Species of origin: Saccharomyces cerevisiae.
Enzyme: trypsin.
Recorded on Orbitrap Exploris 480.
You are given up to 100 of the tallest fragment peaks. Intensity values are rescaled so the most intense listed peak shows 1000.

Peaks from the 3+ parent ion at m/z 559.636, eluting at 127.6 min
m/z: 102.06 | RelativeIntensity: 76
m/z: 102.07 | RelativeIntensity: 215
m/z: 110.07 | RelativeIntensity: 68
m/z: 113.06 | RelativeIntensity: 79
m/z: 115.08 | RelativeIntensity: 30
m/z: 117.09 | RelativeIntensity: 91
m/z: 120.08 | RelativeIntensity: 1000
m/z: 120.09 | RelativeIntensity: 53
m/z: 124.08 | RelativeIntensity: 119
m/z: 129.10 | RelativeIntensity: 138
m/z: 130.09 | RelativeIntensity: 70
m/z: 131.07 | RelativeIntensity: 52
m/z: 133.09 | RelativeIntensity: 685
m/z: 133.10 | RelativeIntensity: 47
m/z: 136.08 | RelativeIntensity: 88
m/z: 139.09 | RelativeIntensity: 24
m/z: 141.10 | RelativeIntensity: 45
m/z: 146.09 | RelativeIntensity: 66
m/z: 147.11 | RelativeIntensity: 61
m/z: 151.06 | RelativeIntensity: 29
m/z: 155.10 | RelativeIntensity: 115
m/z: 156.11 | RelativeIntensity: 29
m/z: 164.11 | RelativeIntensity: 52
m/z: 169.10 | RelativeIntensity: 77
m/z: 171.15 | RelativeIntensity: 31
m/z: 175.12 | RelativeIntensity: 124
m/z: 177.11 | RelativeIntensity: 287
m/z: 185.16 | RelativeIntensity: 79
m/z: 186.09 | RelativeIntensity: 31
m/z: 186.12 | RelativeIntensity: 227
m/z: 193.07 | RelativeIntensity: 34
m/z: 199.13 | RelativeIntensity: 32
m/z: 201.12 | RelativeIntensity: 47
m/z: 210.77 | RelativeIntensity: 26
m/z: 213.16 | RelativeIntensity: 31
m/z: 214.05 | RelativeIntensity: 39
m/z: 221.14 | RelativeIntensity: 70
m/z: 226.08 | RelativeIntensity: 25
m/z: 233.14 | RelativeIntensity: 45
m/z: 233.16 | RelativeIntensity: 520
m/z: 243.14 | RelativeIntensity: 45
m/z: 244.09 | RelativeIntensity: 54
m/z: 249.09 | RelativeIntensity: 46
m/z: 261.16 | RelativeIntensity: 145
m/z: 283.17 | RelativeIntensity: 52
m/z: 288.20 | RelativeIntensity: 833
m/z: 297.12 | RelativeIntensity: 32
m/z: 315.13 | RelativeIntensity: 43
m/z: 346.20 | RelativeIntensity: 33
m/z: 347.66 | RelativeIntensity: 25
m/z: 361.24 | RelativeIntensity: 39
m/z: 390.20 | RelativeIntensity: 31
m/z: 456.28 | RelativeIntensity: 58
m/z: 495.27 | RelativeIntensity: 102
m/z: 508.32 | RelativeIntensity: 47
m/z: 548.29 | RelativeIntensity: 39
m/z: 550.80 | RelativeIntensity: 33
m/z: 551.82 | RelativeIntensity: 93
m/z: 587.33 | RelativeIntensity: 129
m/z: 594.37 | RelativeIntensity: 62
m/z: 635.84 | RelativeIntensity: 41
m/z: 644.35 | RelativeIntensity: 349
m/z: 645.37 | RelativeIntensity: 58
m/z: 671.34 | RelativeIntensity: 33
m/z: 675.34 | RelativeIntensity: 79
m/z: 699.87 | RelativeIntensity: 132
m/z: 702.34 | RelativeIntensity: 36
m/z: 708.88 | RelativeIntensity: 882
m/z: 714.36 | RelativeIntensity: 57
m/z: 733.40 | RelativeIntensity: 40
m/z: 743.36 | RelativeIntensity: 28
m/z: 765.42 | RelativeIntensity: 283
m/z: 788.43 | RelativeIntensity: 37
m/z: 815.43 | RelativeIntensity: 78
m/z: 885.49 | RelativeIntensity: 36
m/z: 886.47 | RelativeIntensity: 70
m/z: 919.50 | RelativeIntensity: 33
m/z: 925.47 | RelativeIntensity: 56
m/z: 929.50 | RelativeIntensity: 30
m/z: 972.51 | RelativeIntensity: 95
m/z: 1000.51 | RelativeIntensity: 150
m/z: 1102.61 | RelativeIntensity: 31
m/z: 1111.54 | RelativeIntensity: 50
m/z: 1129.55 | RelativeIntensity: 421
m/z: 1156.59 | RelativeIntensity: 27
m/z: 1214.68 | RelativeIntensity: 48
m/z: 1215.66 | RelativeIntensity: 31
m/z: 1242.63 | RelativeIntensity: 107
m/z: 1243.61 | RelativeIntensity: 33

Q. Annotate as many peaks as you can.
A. 175.12: y1 | 288.20: y2 | 495.27: y8 2+ | 1102.61: y9 | 551.82: y9 2+ | 587.33: y10 2+ | 644.35: y11 2+ | 708.88: y12 2+ | 765.42: y13 2+ | 261.16: b2 | 390.20: b3 | 635.84: y11-NH3 2+ | 699.87: y12-H2O 2+ | 671.34: b6-NH3 | 972.51: b9-NH3 | 233.16: a2 | 186.09: internal-NA | 201.12: internal-IS | 226.08: internal-EN-H2O | 243.14: internal-LE | 244.09: internal-EN | 315.13: internal-ENA | 102.06: E immonium | 120.08: F immonium

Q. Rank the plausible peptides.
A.
1. FLENAISTIREDLR (99%)

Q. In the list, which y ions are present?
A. y1, y2, y8, y9, y10, y11, y12 and y13.

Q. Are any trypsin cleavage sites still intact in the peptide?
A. Missed cleavages: 1; C-terminal to R10.

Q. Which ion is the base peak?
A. The identity of the m/z 120.08 peak is F immonium: the immonium ion of phenylalanine.

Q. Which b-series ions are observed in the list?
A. b2 and b3.